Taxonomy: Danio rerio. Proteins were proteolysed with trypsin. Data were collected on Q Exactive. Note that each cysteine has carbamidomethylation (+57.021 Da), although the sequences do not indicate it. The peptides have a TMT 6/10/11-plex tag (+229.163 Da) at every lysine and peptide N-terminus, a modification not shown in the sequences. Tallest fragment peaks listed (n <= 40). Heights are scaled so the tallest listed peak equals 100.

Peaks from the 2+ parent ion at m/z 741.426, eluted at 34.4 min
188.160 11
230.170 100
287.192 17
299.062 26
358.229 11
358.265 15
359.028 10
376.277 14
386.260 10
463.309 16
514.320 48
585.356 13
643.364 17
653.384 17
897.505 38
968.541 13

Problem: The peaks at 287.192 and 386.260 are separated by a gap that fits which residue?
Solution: It works out to 99.068, which fits valine (V) (residue mass 99.068).

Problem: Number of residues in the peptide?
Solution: A total of 10 residues.

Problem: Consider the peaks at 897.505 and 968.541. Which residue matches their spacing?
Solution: The step is 71.036; alanine (A) has residue mass 71.037 and matches it.

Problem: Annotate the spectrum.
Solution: cleaved tag at 230.170, b3+ at 514.320, y6+ at 897.505, y4+ at 653.384, b1+ at 287.192, a2+ at 358.265, y1+ at 376.277, y7+ at 968.541, b4+ at 585.356, b2+ at 386.260

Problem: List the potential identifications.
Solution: GVQAPFGGYK [very high, 99%]

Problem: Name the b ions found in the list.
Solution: b1, b2, b3 and b4.

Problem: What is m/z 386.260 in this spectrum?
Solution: m/z 386.260 is identified as b2+, representing the first 2 residues (GV), charge 1+.